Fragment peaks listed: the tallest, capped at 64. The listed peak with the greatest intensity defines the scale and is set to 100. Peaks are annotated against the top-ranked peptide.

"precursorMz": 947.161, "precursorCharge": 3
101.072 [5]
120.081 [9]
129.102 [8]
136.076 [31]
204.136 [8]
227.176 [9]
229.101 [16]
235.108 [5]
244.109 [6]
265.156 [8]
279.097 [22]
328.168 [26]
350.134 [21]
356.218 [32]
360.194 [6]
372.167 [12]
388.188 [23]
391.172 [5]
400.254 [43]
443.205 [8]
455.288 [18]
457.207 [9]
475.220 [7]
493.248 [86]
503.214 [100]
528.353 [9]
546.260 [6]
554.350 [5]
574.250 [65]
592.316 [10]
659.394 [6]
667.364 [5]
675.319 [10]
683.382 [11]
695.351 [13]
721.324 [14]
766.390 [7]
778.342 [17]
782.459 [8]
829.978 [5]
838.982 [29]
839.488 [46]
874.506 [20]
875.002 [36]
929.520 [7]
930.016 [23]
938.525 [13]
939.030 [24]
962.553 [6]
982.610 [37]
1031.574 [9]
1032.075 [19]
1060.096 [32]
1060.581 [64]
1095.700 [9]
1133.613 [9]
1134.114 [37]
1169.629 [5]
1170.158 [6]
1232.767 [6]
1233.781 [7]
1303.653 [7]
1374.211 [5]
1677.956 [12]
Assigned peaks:
mz,ion
101.072,immonium Q
120.081,immonium F
129.102,y1-H2O
136.076,immonium Y
204.136,y2
227.176,internal-LI
244.109,internal-GW
279.097,internal-YD
350.134,internal-YDA
360.194,a3
372.167,internal-GWQ
388.188,b3
400.254,y4
443.205,internal-GWQA
475.220,a4
503.214,b4
528.353,y5
546.260,a5
574.250,b5
659.394,y6
695.351,internal-PEFAHL
721.324,b6
778.342,b7
829.978,y15-H2O^2
838.982,y15^2
839.488,y15^2 isotope
874.506,y16^2
875.002,y16^2 isotope
929.520,y17-H2O^2
930.016,y17-NH3^2
938.525,y17^2
939.030,y17^2 isotope
982.610,y9
1031.574,y18^2
1032.075,y18^2 isotope
1060.096,y19^2
1095.700,y10
1133.613,y20^2
1232.767,y11
1233.781,y11 isotope
Candidate: [Gln->pyro-Glu]-QLYDAFGWQAPEFAHLPLIMKPVGK
Assignment confidence: 99%
Elemental formula: C137H199N31O33S
Matched intensity: 66%
Backbone bonds with an ion: 15 of 24
Protein: Glutamate--tRNA ligase (gltX, F0RHB1)
Residues: 234-258
Order not fixed by the main ion series: Q1-Y3, P11-A14, P17-I19, P22-V23, G24-K25

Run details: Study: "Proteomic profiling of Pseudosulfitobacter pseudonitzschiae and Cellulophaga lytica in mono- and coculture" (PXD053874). The study covers Cellulophaga lytica and Pseudosulfitobacter pseudonitzschiae. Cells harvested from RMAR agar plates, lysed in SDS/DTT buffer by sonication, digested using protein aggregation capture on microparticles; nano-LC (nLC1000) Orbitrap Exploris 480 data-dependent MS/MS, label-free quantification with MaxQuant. Conditions of this sample: material: cells from agar colonies; medium: RMAR agar (1.2% agar). Proteolysis was carried out with trypsin. Recorded with HCD fragmentation (instrument: Orbitrap Exploris 480).